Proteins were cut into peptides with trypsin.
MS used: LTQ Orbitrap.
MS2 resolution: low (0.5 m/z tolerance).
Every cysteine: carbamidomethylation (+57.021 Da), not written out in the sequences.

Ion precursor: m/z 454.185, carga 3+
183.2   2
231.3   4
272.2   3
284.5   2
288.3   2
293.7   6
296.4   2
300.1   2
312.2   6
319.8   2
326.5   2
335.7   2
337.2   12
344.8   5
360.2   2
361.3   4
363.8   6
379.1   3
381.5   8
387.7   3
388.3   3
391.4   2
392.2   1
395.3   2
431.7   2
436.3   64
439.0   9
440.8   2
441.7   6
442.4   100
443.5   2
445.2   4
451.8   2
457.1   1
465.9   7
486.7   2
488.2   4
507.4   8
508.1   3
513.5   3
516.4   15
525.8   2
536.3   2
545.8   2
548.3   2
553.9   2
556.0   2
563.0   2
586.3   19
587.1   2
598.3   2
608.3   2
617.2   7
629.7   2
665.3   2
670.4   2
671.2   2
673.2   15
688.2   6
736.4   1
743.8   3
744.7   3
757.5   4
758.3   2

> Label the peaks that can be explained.
272.2,y2
337.2,y5²⁺
439.0,y3
465.9,y8²⁺
516.4,y9²⁺
586.3,y4
587.1,y4 iso1
617.2,b6
673.2,y5
688.2,b7

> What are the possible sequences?
EAETGEASFS(+79.97)PR (confidence 99%)

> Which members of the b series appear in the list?
b6 and b7.